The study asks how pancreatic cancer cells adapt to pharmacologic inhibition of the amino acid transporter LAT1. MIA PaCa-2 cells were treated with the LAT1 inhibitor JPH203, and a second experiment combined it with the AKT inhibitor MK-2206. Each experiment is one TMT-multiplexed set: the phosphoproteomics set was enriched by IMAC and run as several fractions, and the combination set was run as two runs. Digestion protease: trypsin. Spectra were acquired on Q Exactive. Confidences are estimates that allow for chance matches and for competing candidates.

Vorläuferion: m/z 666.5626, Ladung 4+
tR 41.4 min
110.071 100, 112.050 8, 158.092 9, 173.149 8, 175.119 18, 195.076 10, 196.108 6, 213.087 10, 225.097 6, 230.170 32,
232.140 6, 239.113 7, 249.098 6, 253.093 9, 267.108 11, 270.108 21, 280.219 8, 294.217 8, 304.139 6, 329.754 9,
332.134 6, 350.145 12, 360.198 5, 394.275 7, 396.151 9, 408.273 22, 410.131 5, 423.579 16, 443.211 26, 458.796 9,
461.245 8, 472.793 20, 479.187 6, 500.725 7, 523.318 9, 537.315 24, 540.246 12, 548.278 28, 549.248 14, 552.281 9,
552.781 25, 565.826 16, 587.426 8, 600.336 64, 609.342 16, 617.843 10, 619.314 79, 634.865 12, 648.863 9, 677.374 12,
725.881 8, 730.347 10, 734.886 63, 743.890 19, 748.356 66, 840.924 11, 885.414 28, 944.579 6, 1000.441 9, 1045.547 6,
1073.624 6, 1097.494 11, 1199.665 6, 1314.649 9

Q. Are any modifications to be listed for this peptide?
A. Yes. Modification entry: a TMT 6/10/11-plex tag on the N-terminus, a TMT 6/10/11-plex tag on K1 and phosphorylation on S7.

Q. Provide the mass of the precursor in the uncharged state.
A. The calculation (m/z − 1.00728) × 4 returns 2662.221 Da.

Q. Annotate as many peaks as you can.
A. 110.071 = imm H | 158.092 = y1-17 | 175.119 = y1 | 213.087 = DP internal | 225.097 = DH-28 internal | 230.170 = whole tag | 232.140 = y2 | 239.113 = HE-28 internal | 249.098 = HE-18 internal | 253.093 = DH internal | 267.108 = HE internal | 270.108 = PGD internal | 294.217 = b1(2+) | 350.145 = PDH internal | 360.198 = y3 | 408.273 = b3(2+) | 443.211 = y8(2+) | 461.245 = y4 | 472.793 = b4(2+) | 479.187 = PDHE internal | 500.725 = y9(2+) | 537.315 = b5(2+) | 540.246 = y10-18(2+) | 548.278 = y5 | 549.248 = y10(2+) | 565.826 = b6(2+) | 587.426 = b1 | 600.336 = b7-98(2+) | 619.314 = y6 | 648.863 = b8-98(2+) | 677.374 = b9-98(2+) | 730.347 = y7-18 | 734.886 = b10-98(2+) | 748.356 = y7 | 840.924 = b12-98(2+) | 885.414 = y8 | 944.579 = b4 | 1000.441 = y9 | 1073.624 = b5 | 1097.494 = y10 | 1199.665 = b7-98

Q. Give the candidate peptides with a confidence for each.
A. [TMT6plex]-K[TMT6plex]VEEEGS[Phospho]PGDPDHEASTQGR
ID confidence: secure, 99%